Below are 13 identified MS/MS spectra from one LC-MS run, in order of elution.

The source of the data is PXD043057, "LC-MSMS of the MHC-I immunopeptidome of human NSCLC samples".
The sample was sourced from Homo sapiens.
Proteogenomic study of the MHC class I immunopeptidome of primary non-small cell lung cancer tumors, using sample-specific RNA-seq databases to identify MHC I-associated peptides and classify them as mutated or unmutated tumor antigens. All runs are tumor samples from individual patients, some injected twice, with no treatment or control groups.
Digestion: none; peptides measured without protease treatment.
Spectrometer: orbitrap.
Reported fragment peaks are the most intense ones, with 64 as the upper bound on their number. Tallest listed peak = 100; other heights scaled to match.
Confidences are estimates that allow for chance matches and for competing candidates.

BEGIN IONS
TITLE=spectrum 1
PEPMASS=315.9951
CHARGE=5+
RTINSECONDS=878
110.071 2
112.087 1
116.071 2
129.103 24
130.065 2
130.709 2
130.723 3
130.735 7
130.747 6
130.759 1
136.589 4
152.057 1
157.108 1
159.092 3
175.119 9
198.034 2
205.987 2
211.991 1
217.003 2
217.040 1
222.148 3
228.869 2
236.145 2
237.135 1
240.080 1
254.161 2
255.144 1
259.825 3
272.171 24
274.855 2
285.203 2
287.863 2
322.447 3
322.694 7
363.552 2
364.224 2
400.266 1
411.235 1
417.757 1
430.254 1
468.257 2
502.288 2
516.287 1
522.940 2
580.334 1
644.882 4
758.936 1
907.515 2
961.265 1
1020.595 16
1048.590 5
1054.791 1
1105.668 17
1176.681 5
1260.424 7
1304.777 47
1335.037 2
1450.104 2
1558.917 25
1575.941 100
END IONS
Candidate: RKWHRNGIKKPR 99%
Mods: none
Intensity explained: 65%
Bonds covered: 7 of 11
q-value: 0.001
From protein: Large ribosomal subunit protein eL29 (RPL29, P47914)
Peak annotations:
m/z 110.071: imm(H)
m/z 112.087: imm(R-NH3)
m/z 136.589: y2²⁺
m/z 157.108: y1-H2O
m/z 159.092: imm(W)
m/z 175.119: y1
m/z 236.145: b3²⁺
m/z 254.161: y2-H2O
m/z 255.144: y2-NH3
m/z 272.171: y2
m/z 285.203: b2
m/z 400.266: y3
m/z 468.257: b7²⁺
m/z 516.287: b8-NH3²⁺
m/z 580.334: b9-NH3²⁺
m/z 1020.595: a8
m/z 1048.590: b8
m/z 1105.668: y9
m/z 1176.681: b9
m/z 1304.777: b10
m/z 1575.941: parent

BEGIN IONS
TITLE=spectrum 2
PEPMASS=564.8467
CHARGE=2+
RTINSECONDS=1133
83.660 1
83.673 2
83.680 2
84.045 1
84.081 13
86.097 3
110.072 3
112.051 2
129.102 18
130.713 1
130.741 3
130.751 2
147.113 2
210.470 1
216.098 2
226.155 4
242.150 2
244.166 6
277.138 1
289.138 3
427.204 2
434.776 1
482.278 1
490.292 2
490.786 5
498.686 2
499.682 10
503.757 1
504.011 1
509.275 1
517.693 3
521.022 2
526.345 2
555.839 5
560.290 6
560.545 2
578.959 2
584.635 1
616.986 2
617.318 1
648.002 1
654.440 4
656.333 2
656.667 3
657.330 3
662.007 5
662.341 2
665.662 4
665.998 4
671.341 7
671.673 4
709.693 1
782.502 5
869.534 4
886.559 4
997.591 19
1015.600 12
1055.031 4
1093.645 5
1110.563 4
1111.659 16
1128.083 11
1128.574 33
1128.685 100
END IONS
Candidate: RIKQKQSQL 90%
Mods: none
Intensity explained: 43%
Bonds covered: 5 of 8
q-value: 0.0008
From protein: Transcription factor Dp-1 (TFDP1, Q14186)
Peak annotations:
m/z 84.045: imm(Q-NH3)
m/z 84.081: imm(K-NH3)
m/z 86.097: imm(L/I)
m/z 242.150: y2-H2O
m/z 490.292: b8-H2O²⁺
m/z 490.786: b8-NH3²⁺
m/z 526.345: b4
m/z 555.839: parent-H2O²⁺
m/z 654.440: b5
m/z 782.502: b6
m/z 869.534: b7
m/z 997.591: b8
m/z 1128.685: parent

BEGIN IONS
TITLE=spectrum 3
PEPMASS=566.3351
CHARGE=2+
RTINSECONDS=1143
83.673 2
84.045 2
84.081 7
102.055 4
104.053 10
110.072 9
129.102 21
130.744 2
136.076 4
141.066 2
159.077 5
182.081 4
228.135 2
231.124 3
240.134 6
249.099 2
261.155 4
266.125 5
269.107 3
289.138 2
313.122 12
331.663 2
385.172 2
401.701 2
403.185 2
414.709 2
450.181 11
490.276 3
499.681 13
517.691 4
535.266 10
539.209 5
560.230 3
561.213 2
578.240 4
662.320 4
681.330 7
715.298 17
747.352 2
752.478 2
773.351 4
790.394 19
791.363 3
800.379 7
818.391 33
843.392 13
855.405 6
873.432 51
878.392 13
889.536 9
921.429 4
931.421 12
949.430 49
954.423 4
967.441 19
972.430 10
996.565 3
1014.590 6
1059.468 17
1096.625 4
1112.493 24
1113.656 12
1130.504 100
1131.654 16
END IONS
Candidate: ELHKKLHQV 90%
Mods: none
Intensity explained: 8%
Bonds covered: 3 of 8
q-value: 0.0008
From protein: Mitotic checkpoint serine/threonine-protein kinase BUB1 (BUB1, O43683)
Peak annotations:
m/z 84.045: imm(E-H2O)
m/z 84.081: imm(K-NH3)
m/z 102.055: a1
m/z 110.072: imm(H)
m/z 228.135: y2-H2O
m/z 240.134: y4-NH3²⁺
m/z 490.276: b4-H2O
m/z 752.478: y6
m/z 889.536: y7
m/z 996.565: b8-H2O
m/z 1014.590: b8
Probably co-isolated: ASEKHQHMY, charge 2, m/z 565.76; its peaks: b2 159.077, y1 182.081, y2 313.122, y3 450.181, y4 578.240, b6 681.330, y5 715.298, b7 818.391, y6 843.392, b8 949.430, y7 972.430, y8 1059.468

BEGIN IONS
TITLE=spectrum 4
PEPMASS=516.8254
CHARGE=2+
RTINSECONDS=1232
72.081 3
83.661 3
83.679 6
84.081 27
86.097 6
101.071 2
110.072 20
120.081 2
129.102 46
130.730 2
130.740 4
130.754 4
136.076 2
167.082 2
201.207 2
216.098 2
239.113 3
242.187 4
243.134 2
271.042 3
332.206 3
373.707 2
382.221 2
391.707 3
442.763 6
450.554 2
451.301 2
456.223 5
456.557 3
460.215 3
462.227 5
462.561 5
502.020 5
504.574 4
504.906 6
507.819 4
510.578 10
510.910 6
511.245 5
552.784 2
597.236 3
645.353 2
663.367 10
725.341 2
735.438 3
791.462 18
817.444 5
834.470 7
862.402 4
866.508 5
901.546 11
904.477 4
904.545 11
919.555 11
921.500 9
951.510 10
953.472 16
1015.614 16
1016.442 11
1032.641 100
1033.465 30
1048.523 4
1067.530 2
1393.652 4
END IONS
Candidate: KLKSKTSQL 90%
Mods: none
Intensity explained: 39%
Bonds covered: 4 of 8
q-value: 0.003
From protein: Phospholipid-transporting ATPase ABCA1 (ABCA1, O95477)
Peak annotations:
m/z 84.081: imm(K-NH3)
m/z 86.097: imm(L/I)
m/z 101.071: imm(Q)
m/z 242.187: b2
m/z 243.134: y2-NH3
m/z 442.763: b8-NH3²⁺
m/z 507.819: parent-H2O²⁺
m/z 645.353: y6-H2O
m/z 663.367: y6
m/z 791.462: y7
m/z 901.546: b8
m/z 904.545: y8
m/z 1032.641: parent

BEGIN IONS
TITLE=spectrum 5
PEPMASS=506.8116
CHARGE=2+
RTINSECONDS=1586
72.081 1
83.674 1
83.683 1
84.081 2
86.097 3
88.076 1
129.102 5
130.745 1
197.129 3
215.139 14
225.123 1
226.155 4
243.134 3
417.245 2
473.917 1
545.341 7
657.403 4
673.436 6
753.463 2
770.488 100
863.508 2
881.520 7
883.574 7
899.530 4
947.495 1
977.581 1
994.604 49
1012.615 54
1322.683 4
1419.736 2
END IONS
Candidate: ELPKKREL 99%
Mods: none
Intensity explained: 72%
Bonds covered: 6 of 7
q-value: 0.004
From protein: Zinc finger CCCH domain-containing protein 4 (ZC3H4, Q9UPT8)
Peak annotations:
m/z 84.081: imm(K-NH3)
m/z 86.097: imm(L/I)
m/z 215.139: a2
m/z 225.123: b2-H2O
m/z 226.155: internal-PK
m/z 243.134: b2
m/z 417.245: y3
m/z 545.341: y4
m/z 673.436: y5
m/z 753.463: y6-NH3
m/z 770.488: y6
m/z 863.508: b7-H2O
m/z 881.520: b7
m/z 883.574: y7
m/z 1012.615: parent

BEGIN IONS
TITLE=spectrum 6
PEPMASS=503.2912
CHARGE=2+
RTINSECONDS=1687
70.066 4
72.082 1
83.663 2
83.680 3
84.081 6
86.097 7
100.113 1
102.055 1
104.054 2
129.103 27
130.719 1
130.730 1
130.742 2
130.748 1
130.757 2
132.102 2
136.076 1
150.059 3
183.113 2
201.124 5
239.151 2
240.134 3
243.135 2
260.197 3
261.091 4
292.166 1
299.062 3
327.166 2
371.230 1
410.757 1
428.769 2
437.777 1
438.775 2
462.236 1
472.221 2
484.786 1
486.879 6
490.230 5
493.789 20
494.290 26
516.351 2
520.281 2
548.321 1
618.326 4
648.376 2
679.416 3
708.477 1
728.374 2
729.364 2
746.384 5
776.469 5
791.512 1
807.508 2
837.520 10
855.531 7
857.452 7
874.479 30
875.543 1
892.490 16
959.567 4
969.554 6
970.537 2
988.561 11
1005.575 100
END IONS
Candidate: [Gln->pyro-Glu]-QSKYKQKL 99%
Mods: cyclisation to pyroglutamate on the N-terminus
Intensity explained: 55%
Bonds covered: 6 of 7
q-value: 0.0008
From protein: Epithelial-stromal interaction protein 1 (EPSTI1, Q96J88)
Peak annotations:
m/z 84.081: imm(K-NH3)
m/z 86.097: imm(L/I)
m/z 132.102: y1
m/z 136.076: imm(Y)
m/z 260.197: y2
m/z 327.166: b3
m/z 371.230: y3-NH3
m/z 462.236: a4
m/z 472.221: b4-H2O
m/z 490.230: b4
m/z 494.290: parent-H2O²⁺
m/z 516.351: y4
m/z 548.321: internal-KYKQ
m/z 618.326: b5
m/z 679.416: y5
m/z 728.374: b6-H2O
m/z 729.364: b6-NH3
m/z 746.384: b6
m/z 807.508: y6
m/z 857.452: b7-NH3
m/z 874.479: b7
m/z 1005.575: parent

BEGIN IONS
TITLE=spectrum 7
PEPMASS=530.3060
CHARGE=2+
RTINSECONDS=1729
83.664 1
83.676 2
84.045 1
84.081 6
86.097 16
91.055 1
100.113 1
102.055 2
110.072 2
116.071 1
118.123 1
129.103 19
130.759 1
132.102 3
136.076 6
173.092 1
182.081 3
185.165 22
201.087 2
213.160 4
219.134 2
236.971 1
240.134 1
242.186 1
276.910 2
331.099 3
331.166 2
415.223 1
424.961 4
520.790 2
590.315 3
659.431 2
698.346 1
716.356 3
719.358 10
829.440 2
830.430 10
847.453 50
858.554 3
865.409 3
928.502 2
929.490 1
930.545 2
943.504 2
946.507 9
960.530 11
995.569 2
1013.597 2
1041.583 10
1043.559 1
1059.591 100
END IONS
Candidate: VIKEKENSL 99%
Mods: none
Intensity explained: 43%
Bonds covered: 6 of 8
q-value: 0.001
From protein: CAP-Gly domain-containing linker protein 1 (CLIP1, P30622)
Peak annotations:
m/z 84.045: imm(E-H2O)
m/z 84.081: imm(K-NH3)
m/z 86.097: imm(L/I)
m/z 102.055: imm(E)
m/z 132.102: y1
m/z 185.165: a2
m/z 213.160: b2
m/z 219.134: y2
m/z 242.186: internal-IK
m/z 415.223: y7-H2O²⁺
m/z 590.315: y5
m/z 719.358: y6
m/z 829.440: y7-H2O
m/z 830.430: y7-NH3
m/z 847.453: y7
m/z 928.502: b8
m/z 943.504: y8-NH3
m/z 960.530: y8

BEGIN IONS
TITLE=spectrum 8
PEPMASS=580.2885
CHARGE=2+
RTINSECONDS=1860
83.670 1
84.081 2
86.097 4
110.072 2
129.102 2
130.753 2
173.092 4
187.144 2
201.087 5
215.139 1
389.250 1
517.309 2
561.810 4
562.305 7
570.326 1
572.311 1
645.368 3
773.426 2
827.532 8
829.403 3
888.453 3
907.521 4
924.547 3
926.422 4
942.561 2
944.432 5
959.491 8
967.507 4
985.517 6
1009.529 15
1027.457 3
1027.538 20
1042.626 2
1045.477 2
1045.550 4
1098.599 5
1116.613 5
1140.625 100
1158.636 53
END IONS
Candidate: AEADQQQTRL 90%
Mods: none
Intensity explained: 11%
Bonds covered: 6 of 9
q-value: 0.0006
From protein: Ribosome-binding protein 1 (RRBP1, Q9P2E9)
Peak annotations:
m/z 86.097: imm(L/I)
m/z 173.092: a2
m/z 201.087: b2
m/z 389.250: y3
m/z 517.309: y4
m/z 645.368: y5
m/z 773.426: y6
m/z 888.453: y7
m/z 959.491: y8

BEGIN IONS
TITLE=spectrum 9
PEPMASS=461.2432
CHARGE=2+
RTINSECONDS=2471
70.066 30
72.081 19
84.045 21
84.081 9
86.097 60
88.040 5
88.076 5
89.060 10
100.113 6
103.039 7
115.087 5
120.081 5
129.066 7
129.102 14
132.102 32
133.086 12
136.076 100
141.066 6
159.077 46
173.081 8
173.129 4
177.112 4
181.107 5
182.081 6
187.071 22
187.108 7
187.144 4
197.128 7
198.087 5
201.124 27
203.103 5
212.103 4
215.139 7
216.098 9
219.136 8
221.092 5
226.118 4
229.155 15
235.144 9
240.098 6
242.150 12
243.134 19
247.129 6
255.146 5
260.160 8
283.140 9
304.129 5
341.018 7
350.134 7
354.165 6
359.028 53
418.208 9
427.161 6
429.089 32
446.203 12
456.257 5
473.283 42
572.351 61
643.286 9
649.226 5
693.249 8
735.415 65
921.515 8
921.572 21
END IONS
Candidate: DAYVRQGL 95%
Mods: none
Intensity explained: 49%
Bonds covered: 4 of 7
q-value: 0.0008
From protein: Telomere length regulation protein TEL2 homolog (TELO2, Q9Y4R8)
Peak annotations:
m/z 72.081: imm(V)
m/z 84.045: imm(Q-NH3)
m/z 86.097: imm(L/I)
m/z 88.040: a1
m/z 132.102: y1
m/z 136.076: imm(Y)
m/z 159.077: a2
m/z 187.071: b2
m/z 350.134: b3
m/z 456.257: y4-NH3
m/z 473.283: y4
m/z 572.351: y5
m/z 735.415: y6

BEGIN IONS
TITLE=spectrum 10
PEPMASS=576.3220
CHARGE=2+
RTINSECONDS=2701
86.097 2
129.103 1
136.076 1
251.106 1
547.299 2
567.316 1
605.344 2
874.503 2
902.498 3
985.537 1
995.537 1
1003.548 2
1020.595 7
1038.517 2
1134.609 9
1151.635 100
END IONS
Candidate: RFKDRIVSM 90%
Mods: none
Intensity explained: 79%
Bonds covered: 2 of 8
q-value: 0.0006
Peak annotations:
m/z 86.097: imm(L/I)
m/z 547.299: b4
m/z 567.316: parent-H2O²⁺
m/z 605.344: y5
m/z 995.537: y8
m/z 1151.635: parent

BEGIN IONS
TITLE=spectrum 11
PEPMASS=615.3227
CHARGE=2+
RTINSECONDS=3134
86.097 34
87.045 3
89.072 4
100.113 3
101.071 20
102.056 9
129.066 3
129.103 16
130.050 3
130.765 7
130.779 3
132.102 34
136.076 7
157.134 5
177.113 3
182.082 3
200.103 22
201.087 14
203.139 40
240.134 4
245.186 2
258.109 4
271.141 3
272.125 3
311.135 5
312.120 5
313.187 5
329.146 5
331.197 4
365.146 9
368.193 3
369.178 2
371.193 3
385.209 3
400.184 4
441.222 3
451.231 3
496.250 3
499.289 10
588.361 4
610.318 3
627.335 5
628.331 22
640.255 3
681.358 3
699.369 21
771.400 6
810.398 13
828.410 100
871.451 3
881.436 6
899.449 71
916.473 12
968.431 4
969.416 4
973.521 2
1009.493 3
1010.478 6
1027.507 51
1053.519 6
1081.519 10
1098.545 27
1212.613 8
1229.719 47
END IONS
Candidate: KEQLEAEAQAL 99%
Mods: none
Intensity explained: 76%
Bonds covered: 7 of 10
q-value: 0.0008
From protein: Pre-B-cell leukemia transcription factor-interacting protein 1 (PBXIP1, Q96AQ6)
Peak annotations:
m/z 86.097: imm(L/I)
m/z 101.071: imm(Q)
m/z 102.056: imm(E)
m/z 132.102: y1
m/z 200.103: internal-AQ
m/z 201.087: internal-EA
m/z 203.139: y2
m/z 240.134: b2-H2O
m/z 258.109: internal-EQ
m/z 271.141: internal-AQA
m/z 272.125: internal-AEA
m/z 311.135: internal-EAQ-H2O
m/z 313.187: y3-H2O
m/z 329.146: internal-EAQ
m/z 331.197: y3
m/z 368.193: b3-H2O
m/z 369.178: b3-NH3
m/z 371.193: internal-EQL
m/z 385.209: y4-NH3
m/z 400.184: internal-AEAQ
m/z 441.222: b8-H2O²⁺
m/z 499.289: b4
m/z 610.318: b5-H2O
m/z 628.331: b5
m/z 681.358: b6-H2O
m/z 699.369: b6
m/z 810.398: b7-H2O
m/z 828.410: b7
m/z 871.451: a8
m/z 881.436: b8-H2O
m/z 899.449: b8
m/z 1009.493: b9-H2O
m/z 1010.478: b9-NH3
m/z 1027.507: b9
m/z 1081.519: b10-NH3
m/z 1098.545: b10

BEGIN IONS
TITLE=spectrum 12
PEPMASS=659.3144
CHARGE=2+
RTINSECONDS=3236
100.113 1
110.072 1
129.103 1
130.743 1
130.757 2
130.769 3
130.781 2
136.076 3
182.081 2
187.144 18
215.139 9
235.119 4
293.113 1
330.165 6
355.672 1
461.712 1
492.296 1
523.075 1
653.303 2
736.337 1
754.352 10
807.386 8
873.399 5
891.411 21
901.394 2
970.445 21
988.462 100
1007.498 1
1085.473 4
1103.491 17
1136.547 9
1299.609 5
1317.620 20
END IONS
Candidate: TLDPHTRWEY 99%
Mods: none
Intensity explained: 92%
Bonds covered: 7 of 9
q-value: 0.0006
From protein: Hepatocyte growth factor (HGF, P14210)
Peak annotations:
m/z 110.072: imm(H)
m/z 136.076: imm(Y)
m/z 182.081: y1
m/z 187.144: a2
m/z 215.139: b2
m/z 235.119: internal-PH
m/z 293.113: y2-H2O
m/z 330.165: b3
m/z 653.303: y4
m/z 736.337: y5-H2O
m/z 754.352: y5
m/z 807.386: internal-PHTRWE
m/z 873.399: y6-H2O
m/z 891.411: y6
m/z 970.445: y7-H2O
m/z 988.462: y7
m/z 1007.498: b8
m/z 1085.473: y8-H2O
m/z 1103.491: y8
m/z 1136.547: b9
m/z 1317.620: parent

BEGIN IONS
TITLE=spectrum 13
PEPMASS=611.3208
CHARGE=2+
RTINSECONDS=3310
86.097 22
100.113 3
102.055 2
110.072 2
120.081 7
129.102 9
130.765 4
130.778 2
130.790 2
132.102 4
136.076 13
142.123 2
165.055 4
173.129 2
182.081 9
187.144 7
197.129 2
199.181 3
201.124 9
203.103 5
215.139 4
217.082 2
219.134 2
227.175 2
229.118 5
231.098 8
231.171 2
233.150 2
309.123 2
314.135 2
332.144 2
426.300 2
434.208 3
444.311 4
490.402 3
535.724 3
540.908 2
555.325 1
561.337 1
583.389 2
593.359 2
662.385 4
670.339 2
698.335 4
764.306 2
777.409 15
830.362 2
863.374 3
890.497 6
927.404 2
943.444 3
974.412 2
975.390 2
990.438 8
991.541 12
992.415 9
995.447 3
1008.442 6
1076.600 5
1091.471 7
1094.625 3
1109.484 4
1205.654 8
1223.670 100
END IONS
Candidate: TETIDTSRVSL 99%
Mods: none
Intensity explained: 25%
Bonds covered: 7 of 10
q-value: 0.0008
From protein: ADP-dependent glucokinase (ADPGK, Q9BRR6)
Peak annotations:
m/z 86.097: imm(L/I)
m/z 102.055: imm(E)
m/z 132.102: y1
m/z 201.124: y2-H2O
m/z 203.103: a2
m/z 219.134: y2
m/z 231.098: b2
m/z 314.135: b3-H2O
m/z 332.144: b3
m/z 561.337: y5
m/z 662.385: y6
m/z 777.409: y7
m/z 890.497: y8
m/z 991.541: y9